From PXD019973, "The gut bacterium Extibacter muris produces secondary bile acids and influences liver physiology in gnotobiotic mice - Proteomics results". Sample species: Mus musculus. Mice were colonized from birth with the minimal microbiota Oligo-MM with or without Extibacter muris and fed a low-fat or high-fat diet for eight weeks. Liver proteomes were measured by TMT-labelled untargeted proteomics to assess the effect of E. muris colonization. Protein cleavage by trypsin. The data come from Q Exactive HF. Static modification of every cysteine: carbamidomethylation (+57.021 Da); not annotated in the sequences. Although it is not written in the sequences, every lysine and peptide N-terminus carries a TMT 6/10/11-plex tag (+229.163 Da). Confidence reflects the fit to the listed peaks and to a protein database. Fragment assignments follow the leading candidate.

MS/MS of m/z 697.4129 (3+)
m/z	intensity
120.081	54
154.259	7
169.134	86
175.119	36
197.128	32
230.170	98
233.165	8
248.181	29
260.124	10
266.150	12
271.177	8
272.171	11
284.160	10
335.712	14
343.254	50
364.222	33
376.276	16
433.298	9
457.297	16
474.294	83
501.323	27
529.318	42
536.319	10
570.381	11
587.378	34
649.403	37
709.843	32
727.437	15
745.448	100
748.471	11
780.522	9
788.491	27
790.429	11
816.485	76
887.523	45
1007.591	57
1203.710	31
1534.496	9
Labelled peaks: 120.081 = imm(F) | 169.134 = int PV-28 | 175.119 = y1 | 197.128 = int PV | 230.170 = tag ion | 260.124 = int SAT | 266.150 = int PVS-18 | 271.177 = y2-17 | 284.160 = int PVS | 343.254 = b1 | 474.294 = b2 | 536.319 = y4 | 587.378 = b3 | 649.403 = y5 | 727.437 = b5-18 | 745.448 = b5 | 748.471 = y6 | 788.491 = a6 | 816.485 = b6 | 887.523 = b7 | 1007.591 = y9 | 1203.710 = y11
Potential peptides:
* LMITGAAPVSATVLTFLR [99%]
Mods: only the fixed ones
Monoisotopic mass: 2089.2172 Da
Precursor error: -0.2 ppm
Matched intensity: 76%
Backbone bonds with an ion: 11 of 17
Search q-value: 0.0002
Neutral mass: 2089.217 Da